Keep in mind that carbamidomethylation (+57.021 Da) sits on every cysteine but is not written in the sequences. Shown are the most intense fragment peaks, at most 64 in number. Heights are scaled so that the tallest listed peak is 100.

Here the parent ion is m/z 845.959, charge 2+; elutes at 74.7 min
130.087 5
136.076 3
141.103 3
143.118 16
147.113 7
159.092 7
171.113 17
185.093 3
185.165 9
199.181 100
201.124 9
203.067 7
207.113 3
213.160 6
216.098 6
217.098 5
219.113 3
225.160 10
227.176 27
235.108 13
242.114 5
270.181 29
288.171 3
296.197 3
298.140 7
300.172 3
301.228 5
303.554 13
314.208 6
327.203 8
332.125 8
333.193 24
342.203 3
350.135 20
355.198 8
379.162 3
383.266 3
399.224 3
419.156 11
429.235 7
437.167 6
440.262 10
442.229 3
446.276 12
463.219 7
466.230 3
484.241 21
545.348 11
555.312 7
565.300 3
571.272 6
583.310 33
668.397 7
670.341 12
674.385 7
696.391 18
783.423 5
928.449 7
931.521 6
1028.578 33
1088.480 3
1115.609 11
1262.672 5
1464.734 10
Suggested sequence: LISDFSPSGLEVIWK, 0.99
PTMs: none; Formula: C80H123N17O23; Calculated monoisotopic mass: 1689.8978 Da; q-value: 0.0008; Measured neutral mass: 1689.903 Da
Annotation: y1-NH3 130.087 | GL-CO internal 143.118 | y1 147.113 | imm(W) 159.092 | GL internal 171.113 | SP internal 185.093 | VI-CO internal 185.165 | a2 199.181 | IS internal 201.124 | SD internal 203.067 | FS-CO internal 207.113 | VI internal 213.160 | FS-H2O internal 217.098 | b2 227.176 | FS internal 235.108 | PSG internal 242.114 | b3-H2O 296.197 | IW internal 300.172 | b3 314.208 | SDF-H2O internal 332.125 | y2 333.193 | LEV internal 342.203 | SDF internal 350.135 | PSGL internal 355.198 | GLEV internal 399.224 | b4 429.235 | SDFS internal 437.167 | y3 446.276 | ISDF internal 463.219 | PSGLE internal 484.241 | y4 545.348 | PSGLEV internal 583.310 | y5 674.385 | y8 931.521 | y9 1028.578 | y10 1115.609 | y11 1262.672 | y13 1464.734

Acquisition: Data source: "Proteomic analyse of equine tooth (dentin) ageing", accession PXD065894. Derived from Equus caballus. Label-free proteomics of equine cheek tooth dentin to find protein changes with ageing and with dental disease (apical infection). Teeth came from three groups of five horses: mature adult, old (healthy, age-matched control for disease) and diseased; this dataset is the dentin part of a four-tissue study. Conditions of this sample: material: dentin. Protease used: trypsin. The measurements were made on Q Exactive HF.